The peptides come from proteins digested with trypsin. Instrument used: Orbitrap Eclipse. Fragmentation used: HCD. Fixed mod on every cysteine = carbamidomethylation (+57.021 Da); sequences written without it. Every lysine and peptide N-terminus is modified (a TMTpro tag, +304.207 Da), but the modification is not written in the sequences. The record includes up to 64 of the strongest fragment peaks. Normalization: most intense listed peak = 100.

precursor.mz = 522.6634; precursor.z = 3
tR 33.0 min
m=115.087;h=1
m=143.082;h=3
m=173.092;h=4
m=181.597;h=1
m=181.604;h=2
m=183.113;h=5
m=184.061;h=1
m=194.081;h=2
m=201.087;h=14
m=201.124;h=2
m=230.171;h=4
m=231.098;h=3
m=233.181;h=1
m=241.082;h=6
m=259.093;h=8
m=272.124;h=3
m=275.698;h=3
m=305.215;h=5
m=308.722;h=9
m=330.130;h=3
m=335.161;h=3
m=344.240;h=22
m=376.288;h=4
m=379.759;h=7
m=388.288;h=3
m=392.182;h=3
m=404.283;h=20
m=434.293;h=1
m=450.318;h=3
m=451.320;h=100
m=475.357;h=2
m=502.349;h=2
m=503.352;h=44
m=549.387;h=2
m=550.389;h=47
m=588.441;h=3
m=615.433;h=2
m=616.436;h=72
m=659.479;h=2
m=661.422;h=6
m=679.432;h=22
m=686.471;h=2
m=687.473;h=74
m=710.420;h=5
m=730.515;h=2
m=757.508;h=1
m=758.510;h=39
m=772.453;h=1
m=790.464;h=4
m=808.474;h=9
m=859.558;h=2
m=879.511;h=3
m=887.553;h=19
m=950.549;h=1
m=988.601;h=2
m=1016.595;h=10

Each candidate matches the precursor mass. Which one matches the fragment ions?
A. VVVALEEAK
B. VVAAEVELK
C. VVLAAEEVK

C, namely VVLAAEEVK. b and y ions matched in the spectrum: 3 for A, 3 for B and 14 for C.

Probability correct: 99%
Peak assignments: 451.320 = y1 +K; 550.389 = y2 +V; 275.698 = y2²⁺; 679.432 = y3 +E; 808.474 = y4 +E; 879.511 = y5 +A; 950.549 = y6 +A; 404.283 = b1 +V; 503.352 = b2 +V; 616.436 = b3 +L; 687.473 = b4 +A; 758.510 = b5 +A; 887.553 = b6 +E; 1016.595 = b7 +E; 434.293 = y1-NH3; 661.422 = y3-H2O; 790.464 = y4-H2O; 376.288 = a1; 475.357 = a2; 588.441 = a3; 659.479 = a4; 730.515 = a5; 859.558 = a6; 988.601 = a7; 115.087 = internal-AA-CO; 143.082 = internal-AA; 173.092 = internal-AE-CO; 201.087 = internal-AE; 231.098 = internal-EE-CO; 241.082 = internal-EE-H2O; 259.093 = internal-EE; 272.124 = internal-AAE; 330.130 = internal-AEE; 305.215 = cleaved tag